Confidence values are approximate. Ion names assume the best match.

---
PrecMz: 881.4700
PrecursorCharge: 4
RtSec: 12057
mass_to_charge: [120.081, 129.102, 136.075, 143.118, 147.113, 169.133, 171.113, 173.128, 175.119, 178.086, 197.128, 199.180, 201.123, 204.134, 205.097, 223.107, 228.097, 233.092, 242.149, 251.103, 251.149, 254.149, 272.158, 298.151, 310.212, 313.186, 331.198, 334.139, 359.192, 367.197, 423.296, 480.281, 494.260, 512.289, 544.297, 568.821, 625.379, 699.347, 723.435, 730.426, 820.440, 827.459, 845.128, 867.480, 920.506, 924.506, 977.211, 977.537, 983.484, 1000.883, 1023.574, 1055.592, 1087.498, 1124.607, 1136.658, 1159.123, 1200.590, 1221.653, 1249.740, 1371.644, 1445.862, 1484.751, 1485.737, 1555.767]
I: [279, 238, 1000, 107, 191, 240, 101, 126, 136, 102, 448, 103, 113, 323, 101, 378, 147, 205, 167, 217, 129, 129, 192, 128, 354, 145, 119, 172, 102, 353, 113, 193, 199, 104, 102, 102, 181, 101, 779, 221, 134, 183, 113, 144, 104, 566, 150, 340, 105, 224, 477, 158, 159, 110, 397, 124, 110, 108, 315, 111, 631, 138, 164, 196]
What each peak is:
136.08	immonium Y
723.44	y13 2+
1445.86	y13
924.51	y8
1023.57	y9
197.13	int. PV
1136.66	y10
223.11	a2
310.21	int. IPV
367.20	y3
977.54	y27 3+ M+1
204.13	y2
1249.74	y11
169.13	int. PV-CO
129.10	y1-H2O
1000.88	y28 3+
730.43	y6
251.10	b2
233.09	b2-H2O
480.28	y4
147.11	y1
625.38	y11 2+
334.14	b3-H2O
242.15	int. GLA
1055.59	y19 2+
977.21	y27 3+
867.48	y7
251.15	int. LH
423.30	int. IPVL
143.12	int. GL-CO
512.29	y9 2+
359.19	int. STGL
171.11	int. GL
Interpretation: YSTGLAGNLLGDLHYTTEGIPVLIVGHHILYGK via the M+1 peak (prob. 0.60) / YSTGLAGN[Deamidated]LLGDLHYTTEGIPVLIVGHHILYGK (prob. 0.30)
The 1 Da shift has two readings: isotope or deamidation.
Protein match: Chromosome transmission fidelity protein 8 homolog (CHTF8, P0CG13)
Position in protein: 30-62
Species: Homo sapiens
Observed mass: 3521.851 Da (M+1 peak)

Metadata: organism=Homo sapiens. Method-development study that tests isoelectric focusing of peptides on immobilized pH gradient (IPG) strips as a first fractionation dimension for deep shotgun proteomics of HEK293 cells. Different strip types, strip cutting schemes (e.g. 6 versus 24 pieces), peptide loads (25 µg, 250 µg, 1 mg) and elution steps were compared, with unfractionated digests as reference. Sample details: run type: fraction series; strain: HEK293; material: cells; dose: 250 µg peptide; fraction: 06. The digest was prepared with trypsin. Precursor fragmentation: HCD.